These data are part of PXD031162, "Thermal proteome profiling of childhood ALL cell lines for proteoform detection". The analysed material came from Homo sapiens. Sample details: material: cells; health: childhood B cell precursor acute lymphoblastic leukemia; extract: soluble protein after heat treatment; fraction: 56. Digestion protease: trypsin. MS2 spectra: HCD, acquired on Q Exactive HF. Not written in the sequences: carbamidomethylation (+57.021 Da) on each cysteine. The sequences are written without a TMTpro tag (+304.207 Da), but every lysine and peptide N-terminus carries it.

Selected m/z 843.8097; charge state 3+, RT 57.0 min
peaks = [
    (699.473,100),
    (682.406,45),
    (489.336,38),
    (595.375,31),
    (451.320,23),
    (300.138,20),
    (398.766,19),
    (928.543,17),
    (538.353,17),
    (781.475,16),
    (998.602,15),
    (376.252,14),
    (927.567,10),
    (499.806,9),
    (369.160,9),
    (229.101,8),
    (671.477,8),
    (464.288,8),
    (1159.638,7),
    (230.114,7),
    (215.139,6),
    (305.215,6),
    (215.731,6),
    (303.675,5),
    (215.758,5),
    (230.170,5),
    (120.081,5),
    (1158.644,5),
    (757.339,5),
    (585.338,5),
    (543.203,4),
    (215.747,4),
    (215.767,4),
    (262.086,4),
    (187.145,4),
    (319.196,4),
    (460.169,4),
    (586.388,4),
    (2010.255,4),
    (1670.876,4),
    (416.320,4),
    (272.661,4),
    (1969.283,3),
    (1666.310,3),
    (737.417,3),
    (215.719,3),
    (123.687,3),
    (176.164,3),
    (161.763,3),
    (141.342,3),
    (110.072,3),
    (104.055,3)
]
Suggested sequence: ALPLPMACTLTQFVSGSK 0.99
Elemental formula: C101[13C]14H191N23[15N]4O31S2; Theoretical neutral mass: 2528.3992 Da; Cleavages seen: 13 of 17; From protein: Activating transcription factor 7-interacting protein 1 (ATF7IP, Q6VMQ6)
Fragment ions: y1 = 451.320, y2 = 538.353, y3 = 595.375, y4 = 682.406, y5 = 781.475, y6 = 928.543, b1 = 376.252, b2 = 489.336, b3 = 586.388, b4 = 699.473, b6 = 927.567, b7 = 998.602, b8 = 1158.644, a4 = 671.477, TL-CO internal = 187.145, TL internal = 215.139, PM internal = 229.101, TQ internal = 230.114, CT internal = 262.086, PMA internal = 300.138, PMAC internal = 460.169, imm(M) = 104.055, imm(F) = 120.081, whole tag = 305.215